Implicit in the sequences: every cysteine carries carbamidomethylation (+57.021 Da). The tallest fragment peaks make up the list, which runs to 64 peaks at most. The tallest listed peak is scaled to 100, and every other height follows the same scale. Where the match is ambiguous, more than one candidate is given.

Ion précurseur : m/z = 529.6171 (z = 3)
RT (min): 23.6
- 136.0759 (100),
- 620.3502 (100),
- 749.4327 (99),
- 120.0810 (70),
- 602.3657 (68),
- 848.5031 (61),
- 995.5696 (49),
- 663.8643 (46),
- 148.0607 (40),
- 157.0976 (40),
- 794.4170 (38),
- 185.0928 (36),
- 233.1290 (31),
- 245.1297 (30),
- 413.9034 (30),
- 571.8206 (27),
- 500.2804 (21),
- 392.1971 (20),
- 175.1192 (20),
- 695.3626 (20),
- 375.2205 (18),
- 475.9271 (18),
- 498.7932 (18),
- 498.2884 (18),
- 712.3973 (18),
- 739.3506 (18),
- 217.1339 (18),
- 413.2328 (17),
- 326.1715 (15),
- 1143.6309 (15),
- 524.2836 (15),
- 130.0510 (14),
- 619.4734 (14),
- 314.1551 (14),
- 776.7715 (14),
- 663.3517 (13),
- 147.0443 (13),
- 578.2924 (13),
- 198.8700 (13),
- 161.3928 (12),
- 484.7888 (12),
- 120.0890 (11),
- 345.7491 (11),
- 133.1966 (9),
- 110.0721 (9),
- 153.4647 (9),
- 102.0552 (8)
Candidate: YPSPFFVFGEKIR
Estimated confidence: 99%
Other candidates: nothing close
Monoisotopic mass: 1585.8293 Da; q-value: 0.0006; Measured neutral mass: 1585.829 Da; Order taken from the database: G9-I12
Fragment assignments: 102.0552 Imm-E; 120.0810 Imm-F; 136.0759 Imm-Y; 157.0976 int PS-CO; 175.1192 y1; 185.0928 int PS; 217.1339 int PF-CO; 233.1290 a2; 245.1297 int PF; 375.2205 y6++; 392.1971 int PFF; 413.9034 y10+++; 498.2884 y8++; 498.7932 y8++ isotope; 571.8206 y9++; 602.3657 y5; 620.3502 y10++; 663.8643 y11++; 695.3626 int PFFVFG; 712.3973 y12++; 739.3506 b6; 749.4327 y6; 848.5031 y7; 995.5696 y8

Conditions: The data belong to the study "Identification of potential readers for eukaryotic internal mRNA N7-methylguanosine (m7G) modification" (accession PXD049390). The sample material stems from Homo sapiens. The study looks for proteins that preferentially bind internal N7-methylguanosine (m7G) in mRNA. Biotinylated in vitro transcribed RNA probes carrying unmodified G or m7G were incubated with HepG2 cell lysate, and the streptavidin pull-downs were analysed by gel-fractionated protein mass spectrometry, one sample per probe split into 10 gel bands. Recorded for this sample: strain: HepG2; material: cell lysate; extract: biotinylated RNA probe streptavidin pull-down; fraction: gel band 02. enzyme=trypsin. The experiment used Orbitrap Fusion Lumos as its mass spectrometer.